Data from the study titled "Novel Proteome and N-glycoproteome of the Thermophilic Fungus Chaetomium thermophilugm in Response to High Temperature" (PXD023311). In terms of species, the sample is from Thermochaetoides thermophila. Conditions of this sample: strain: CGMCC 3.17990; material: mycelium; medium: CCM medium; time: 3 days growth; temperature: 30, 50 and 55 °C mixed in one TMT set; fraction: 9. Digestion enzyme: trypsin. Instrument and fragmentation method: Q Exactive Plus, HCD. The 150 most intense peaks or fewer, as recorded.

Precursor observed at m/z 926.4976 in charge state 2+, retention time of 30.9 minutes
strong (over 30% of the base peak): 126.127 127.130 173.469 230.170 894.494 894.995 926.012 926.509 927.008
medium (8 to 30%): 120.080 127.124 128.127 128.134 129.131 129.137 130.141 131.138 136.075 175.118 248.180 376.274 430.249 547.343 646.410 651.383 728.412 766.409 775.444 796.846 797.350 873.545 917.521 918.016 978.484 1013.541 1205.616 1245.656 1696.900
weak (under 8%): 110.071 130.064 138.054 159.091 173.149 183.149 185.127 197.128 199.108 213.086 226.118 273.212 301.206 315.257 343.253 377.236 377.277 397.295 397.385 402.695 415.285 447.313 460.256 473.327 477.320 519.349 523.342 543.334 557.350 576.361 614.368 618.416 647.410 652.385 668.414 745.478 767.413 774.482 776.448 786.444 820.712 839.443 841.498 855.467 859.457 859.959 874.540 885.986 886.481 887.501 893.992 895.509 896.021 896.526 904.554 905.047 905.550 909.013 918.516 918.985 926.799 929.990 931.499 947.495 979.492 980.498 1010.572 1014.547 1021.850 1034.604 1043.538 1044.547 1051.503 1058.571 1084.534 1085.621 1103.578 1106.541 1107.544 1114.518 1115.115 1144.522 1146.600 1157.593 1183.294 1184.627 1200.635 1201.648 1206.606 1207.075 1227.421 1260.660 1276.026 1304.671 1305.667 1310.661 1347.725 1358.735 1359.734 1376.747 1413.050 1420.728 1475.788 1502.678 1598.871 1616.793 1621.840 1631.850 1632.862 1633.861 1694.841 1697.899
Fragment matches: 175.118 y1, 839.443 y7, 301.206 b1, 430.249 b2, 543.334 b3, 614.368 b4, 728.412 b5, 841.498 b6, 1013.541 b8, 1157.593 b10, 1304.671 b11, 775.444 y7-CH4SO, 947.495 y9-CH4SO, 1245.656 y12-CH4SO, 1358.735 y13-CH4SO, 273.212 a1, 894.494 prec-CH4SO 2+, 120.080 F immonium, 230.170 whole tag, 126.127 reporter, 127.124 reporter, 127.130 reporter, 128.127 reporter, 128.134 reporter, 129.131 reporter, 129.137 reporter, 130.141 reporter, 131.138 reporter, 776.448 y7-CH4SO isotope, 894.995 prec-CH4SO 2+ isotope, 1014.547 b8 isotope, 1305.667 b11 isotope, 1359.734 y13-CH4SO isotope
Potential peptides: {"[+229.1629]-AEIANLGDSGFLM[+15.9949]LR": "90%"}
Monoisotopic mass: 1850.9763 Da
Precursor error: +2.3 ppm
Matched intensity: 42%
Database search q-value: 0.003
Protein match: Protein phosphatase (CTHT_0060920, G0SF61)
Position in protein: 219-233
Organism: Chaetomium thermophilum
Measured neutral mass: 1850.981 Da
Order not shown by the fragments: G7-D8, S9-G10, L12-L14